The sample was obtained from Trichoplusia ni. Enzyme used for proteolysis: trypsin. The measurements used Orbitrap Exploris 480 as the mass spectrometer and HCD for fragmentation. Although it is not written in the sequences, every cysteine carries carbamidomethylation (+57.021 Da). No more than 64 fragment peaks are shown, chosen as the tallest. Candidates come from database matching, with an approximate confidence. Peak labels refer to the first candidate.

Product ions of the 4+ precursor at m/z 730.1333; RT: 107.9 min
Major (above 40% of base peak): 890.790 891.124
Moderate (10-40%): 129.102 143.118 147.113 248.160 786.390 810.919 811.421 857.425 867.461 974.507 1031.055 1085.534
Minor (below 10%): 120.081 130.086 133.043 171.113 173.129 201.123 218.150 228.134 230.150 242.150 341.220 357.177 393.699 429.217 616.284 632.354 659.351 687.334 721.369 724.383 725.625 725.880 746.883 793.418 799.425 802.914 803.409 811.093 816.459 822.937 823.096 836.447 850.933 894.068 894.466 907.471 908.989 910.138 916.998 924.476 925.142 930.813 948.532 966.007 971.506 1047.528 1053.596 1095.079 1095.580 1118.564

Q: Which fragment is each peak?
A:
* 147.11 = y1 +K
* 248.16 = y2 +T
* 907.47 = y7
* 746.88 = y13 2+
* 810.92 = y14 2+ +Q
* 867.46 = y15 2+ +L
* 917.00 = y16 2+ +V
* 974.51 = y17 2+ +D
* 1031.06 = y18 2+ +L
* 1095.08 = y20 2+ +GA
* 811.09 = y22 3+ +EL
* 616.28 = b5
* 786.39 = b7 +LG
* 393.70 = b7 2+
* 857.43 = b8 +A
* 429.22 = b8 2+
* 1085.53 = b10 +LD
* 890.79 = b24 3+
* 924.48 = b25 3+ +T
* 129.10 = y1-H2O
* 130.09 = y1-NH3
* 230.15 = y2-H2O
* 966.01 = y17-NH3 2+
* 725.63 = precursor-H2O 4+
* 725.88 = precursor-NH3 4+
* 143.12 = int(LG-CO)
* 171.11 = int(LG)
* 242.15 = int(LQ)
* 341.22 = int(VLQ)
* 357.18 = int(GALD)
* 811.42 = y14 2+ isotope
* 891.12 = b24 3+ isotope
* 1095.58 = y20 2+ isotope

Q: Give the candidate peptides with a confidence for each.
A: {"GRWSELGALDVLQMLGRAGRPQYDTK": "very high, 99%"}

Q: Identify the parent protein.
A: U5 small nuclear ribonucleoprotein 200 kDa helicase (LOC113505650, A0A7E5WTU0), residues 842 to 867.

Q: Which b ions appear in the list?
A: b5, b7, b8, b10, b24 and b25.